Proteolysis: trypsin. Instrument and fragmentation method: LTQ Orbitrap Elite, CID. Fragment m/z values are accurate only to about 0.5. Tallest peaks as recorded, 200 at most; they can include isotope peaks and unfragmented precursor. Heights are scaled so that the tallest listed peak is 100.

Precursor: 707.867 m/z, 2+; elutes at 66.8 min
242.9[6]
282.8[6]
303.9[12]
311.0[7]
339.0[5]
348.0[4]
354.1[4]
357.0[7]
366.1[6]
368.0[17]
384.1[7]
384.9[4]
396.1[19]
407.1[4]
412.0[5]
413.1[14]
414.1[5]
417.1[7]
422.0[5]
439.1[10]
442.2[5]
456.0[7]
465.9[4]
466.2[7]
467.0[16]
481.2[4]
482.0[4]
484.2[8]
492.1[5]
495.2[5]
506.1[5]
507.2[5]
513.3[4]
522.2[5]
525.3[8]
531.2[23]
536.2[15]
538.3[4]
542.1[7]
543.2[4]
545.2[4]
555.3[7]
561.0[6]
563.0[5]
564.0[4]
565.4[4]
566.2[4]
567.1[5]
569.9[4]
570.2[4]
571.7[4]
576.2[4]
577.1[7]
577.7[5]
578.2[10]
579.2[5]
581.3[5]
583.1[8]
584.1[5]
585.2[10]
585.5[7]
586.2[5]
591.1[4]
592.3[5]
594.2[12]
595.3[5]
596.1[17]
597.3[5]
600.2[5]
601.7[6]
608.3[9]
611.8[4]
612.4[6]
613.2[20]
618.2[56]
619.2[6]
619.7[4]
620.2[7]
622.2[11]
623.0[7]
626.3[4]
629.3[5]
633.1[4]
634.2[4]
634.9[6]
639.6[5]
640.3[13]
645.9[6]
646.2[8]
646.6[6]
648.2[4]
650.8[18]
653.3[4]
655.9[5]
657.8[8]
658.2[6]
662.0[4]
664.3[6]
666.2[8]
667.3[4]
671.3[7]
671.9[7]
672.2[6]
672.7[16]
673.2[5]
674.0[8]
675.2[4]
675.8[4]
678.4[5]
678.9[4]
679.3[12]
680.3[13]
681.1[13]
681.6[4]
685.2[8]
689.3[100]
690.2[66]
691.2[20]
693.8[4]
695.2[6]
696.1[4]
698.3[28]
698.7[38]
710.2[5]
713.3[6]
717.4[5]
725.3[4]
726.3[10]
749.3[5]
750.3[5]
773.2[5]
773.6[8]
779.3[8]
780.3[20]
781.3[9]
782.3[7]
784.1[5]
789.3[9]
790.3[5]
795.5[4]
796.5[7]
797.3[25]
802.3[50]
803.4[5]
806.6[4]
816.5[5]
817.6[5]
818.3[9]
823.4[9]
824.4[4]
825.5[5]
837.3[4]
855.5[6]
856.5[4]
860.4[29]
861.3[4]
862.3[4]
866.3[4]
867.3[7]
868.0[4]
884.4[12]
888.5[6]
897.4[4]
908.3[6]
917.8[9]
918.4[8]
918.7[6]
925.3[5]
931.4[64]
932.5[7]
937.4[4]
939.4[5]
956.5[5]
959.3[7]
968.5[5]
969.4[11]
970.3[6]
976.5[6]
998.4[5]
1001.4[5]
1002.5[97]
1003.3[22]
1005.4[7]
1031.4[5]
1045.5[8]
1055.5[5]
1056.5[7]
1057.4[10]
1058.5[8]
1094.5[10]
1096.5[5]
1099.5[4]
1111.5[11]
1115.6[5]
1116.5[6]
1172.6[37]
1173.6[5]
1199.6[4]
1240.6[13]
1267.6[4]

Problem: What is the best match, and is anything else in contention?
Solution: NGAGLAEIASNLER
Estimated probability: 99%

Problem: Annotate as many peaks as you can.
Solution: 689.3: y6 | 1002.5: y9 | 931.4: y8 | 618.2: y5 | 802.3: y7 | 698.7: precursor-H2O^2+ | 1172.6: y11 | 797.3: b9 | 531.2: y4 | 1003.3: y9 13C | 613.2: b7 | 780.3: b9-NH3 | 396.1: b5-NH3 | 650.8: y13^2+ | 596.1: b7-NH3 | 413.1: b5 | 1240.6: b13 | 884.4: b10 | 303.9: y2 | 1111.5: b12 | 622.2: y12^2+ | 726.3: b8 | 585.2: a7 | 1094.5: b12-NH3 | 781.3: b9-NH3 13C | 484.2: b6 | 779.3: b9-H2O | 932.5: y8 13C | 867.3: b10-NH3 | 417.1: y3 | 242.9: b3 | 619.2: y5 13C | 998.4: b11 | 414.1: b5 13C | 1173.6: y11 13C | 803.4: y7 13C | 597.3: b7-NH3 13C | 866.3: b10-H2O